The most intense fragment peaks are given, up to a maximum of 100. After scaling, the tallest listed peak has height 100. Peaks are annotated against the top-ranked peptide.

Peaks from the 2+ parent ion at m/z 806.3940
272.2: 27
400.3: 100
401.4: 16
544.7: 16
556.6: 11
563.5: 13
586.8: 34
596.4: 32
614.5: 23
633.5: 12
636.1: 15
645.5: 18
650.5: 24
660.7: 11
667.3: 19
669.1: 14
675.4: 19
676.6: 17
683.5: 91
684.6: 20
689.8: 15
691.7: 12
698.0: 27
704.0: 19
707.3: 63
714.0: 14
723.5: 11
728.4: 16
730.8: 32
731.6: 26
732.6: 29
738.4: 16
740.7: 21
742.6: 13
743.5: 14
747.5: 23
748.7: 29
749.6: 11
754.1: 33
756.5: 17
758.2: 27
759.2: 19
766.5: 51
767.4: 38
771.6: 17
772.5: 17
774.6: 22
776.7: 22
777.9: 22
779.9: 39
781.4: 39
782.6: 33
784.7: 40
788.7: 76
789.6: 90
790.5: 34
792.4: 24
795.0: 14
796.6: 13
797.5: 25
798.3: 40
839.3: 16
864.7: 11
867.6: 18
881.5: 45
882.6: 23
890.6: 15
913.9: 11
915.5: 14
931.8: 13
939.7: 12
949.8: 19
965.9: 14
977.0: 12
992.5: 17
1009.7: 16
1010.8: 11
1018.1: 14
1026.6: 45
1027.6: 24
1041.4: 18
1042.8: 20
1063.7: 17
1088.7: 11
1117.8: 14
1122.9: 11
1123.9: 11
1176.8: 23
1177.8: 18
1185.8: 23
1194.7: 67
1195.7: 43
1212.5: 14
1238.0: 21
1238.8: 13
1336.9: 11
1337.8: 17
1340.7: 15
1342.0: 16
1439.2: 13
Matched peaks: 400.3 = y3; 881.5 = y8; 1026.6 = b9; 798.3 = precursor-17^2; 730.8 = y7; 272.2 = y2; 797.5 = precursor-18^2; 1027.6 = b9 isotope; 401.4 = y3 isotope; 1009.7 = y9; 1340.7 = b12; 669.1 = y12^2; 1212.5 = b11; 939.7 = b8; 1010.8 = y9 isotope; 1336.9 = y12; 1122.9 = y10
Shortlist:
1. FQVDLQC[Trioxidation]GSSVKPR: probable
Modified residues: trioxidation on C7
Theoretical neutral mass: 1610.7723 Da
Precursor error: +0.7 ppm
Share of listed intensity explained: 19%
Bonds covered: 9 of 13
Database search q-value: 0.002
Observed mass: 1610.773 Da
Order taken from the database: F1-Q2, V3-D4, S10-V11, P13-R14

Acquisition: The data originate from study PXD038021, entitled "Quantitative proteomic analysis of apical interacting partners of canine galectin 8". Sample: Canis lupus familiaris. Apical surface biotinylation, GST-galectin 8 incubation, two-step affinity purification, SDS-PAGE with silver stain, band excision, in-gel tryptic digestion, LC-MS/MS on LTQ-Orbitrap Elite. Sample details: treatment: GST-galectin 8 pull-down; extract: apical biotinylation and two-step affinity purification. Enzymatic digestion was performed using trypsin. MS2 spectra: CID, acquired on LTQ Orbitrap Elite. Fragment tolerance: 0.5 m/z.